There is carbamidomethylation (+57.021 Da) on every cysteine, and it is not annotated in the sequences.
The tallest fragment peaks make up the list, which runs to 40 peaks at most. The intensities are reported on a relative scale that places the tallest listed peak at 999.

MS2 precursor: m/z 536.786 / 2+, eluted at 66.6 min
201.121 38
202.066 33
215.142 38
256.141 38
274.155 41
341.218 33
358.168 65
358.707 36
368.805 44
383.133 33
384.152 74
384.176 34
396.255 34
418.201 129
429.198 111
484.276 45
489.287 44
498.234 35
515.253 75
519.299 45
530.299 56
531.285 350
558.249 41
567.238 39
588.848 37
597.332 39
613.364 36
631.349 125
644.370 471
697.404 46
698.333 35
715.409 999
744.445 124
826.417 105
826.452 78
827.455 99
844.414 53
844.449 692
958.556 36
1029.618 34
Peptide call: DIEAIINER
Certainty: 99%
Modifications: none
Calculated monoisotopic mass: 1071.5560 Da
Intensity explained: 65%
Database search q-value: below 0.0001
Organism: Schizosaccharomyces pombe
Order not shown by the fragments: D1-I2, N7-R9
Interpreted peaks: {"a2": 201.121, "internal-IIN": 341.218, "y3": 418.201, "b4": 429.198, "y4": 531.285, "y5": 644.370, "y6-18": 697.404, "y6": 715.409, "y7-18": 826.452, "y7": 844.449}

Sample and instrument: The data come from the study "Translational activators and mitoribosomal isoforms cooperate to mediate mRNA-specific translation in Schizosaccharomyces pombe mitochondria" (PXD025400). Sample species: Schizosaccharomyces pombe 927. Experimental condition: material: mitochondria; extract: anti-cMyc immunoprecipitate. Protein digestion was performed with trypsin. Analysis was carried out on timsTOF Pro.